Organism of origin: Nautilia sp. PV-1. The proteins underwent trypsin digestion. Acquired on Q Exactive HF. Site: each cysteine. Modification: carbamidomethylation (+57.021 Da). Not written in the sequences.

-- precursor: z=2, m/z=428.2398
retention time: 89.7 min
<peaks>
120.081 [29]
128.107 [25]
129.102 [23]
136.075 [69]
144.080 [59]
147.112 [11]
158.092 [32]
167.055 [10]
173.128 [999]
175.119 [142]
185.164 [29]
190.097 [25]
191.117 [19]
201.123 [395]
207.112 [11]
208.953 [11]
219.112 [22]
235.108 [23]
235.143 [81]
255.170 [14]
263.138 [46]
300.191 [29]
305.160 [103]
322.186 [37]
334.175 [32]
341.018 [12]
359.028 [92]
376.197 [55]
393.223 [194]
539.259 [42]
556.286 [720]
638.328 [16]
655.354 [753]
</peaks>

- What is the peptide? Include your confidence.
  SLVYAFR (prob. 0.99)

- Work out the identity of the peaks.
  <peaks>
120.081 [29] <Imm-F>
128.107 [25] <none>
129.102 [23] <none>
136.075 [69] <Imm-Y>
144.080 [59] <none>
147.112 [11] <none>
158.092 [32] <y1-NH3>
167.055 [10] <none>
173.128 [999] <a2>
175.119 [142] <y1>
185.164 [29] <none>
190.097 [25] <none>
191.117 [19] <internal AF-CO>
201.123 [395] <b2>
207.112 [11] <internal YA-CO>
208.953 [11] <none>
219.112 [22] <internal AF>
235.108 [23] <internal YA>
235.143 [81] <internal VY-CO>
255.170 [14] <none>
263.138 [46] <internal VY>
300.191 [29] <b3>
305.160 [103] <y2-NH3>
322.186 [37] <y2>
334.175 [32] <internal VYA>
341.018 [12] <none>
359.028 [92] <none>
376.197 [55] <y3-NH3>
393.223 [194] <y3>
539.259 [42] <y4-NH3>
556.286 [720] <y4>
638.328 [16] <y5-NH3>
655.354 [753] <y5>
</peaks>

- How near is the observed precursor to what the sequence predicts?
  Calc. m/z 428.2398, error 0.0 ppm.

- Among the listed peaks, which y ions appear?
  y1, y2, y3, y4 and y5.

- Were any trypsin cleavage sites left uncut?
  None were missed.

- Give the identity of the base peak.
  You are looking at a2 at m/z 173.128, which corresponds to the first 2 residues (SL), charge 1+, minus CO.